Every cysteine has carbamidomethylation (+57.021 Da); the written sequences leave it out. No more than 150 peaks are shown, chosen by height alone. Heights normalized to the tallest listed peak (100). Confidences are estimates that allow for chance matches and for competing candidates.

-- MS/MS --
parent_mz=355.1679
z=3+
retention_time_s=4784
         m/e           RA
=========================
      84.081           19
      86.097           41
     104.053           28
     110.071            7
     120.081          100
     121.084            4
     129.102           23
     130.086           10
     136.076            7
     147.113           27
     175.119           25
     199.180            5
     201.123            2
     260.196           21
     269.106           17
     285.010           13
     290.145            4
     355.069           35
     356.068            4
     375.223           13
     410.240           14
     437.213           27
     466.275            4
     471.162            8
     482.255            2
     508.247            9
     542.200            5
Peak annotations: {"147.113": "y1+", "260.196": "y2+", "375.223": "y3+", "269.106": "b2+", "471.162": "b4+", "542.200": "b5+", "129.102": "y1-H2O+", "130.086": "y1-NH3+", "84.081": "K-NH3 immonium", "86.097": "L/I immonium", "104.053": "M immonium", "110.071": "H immonium", "120.081": "F immonium", "121.084": "F immonium M+1"}
Best candidate: MHSDAFDLK
Certainty: 0.99
Mods: none; Error: +1.4 ppm; Backbone bonds with an ion: 6 of 8; Source protein: Adenine phosphoribosyltransferase (apt, Q88F33); Protein positions: 1-9; Measured neutral mass: 1062.482 Da

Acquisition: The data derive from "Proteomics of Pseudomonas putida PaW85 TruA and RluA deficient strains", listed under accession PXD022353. Derived from Pseudomonas putida KT2440. Sample details: strain: PaW85 (KT2440 isogenic); material: whole cells; genotype: truA deletion; medium: M9 glucose + casamino acids; time: mid-log phase. Protease: trypsin. The mass spectrometer was LTQ Orbitrap XL.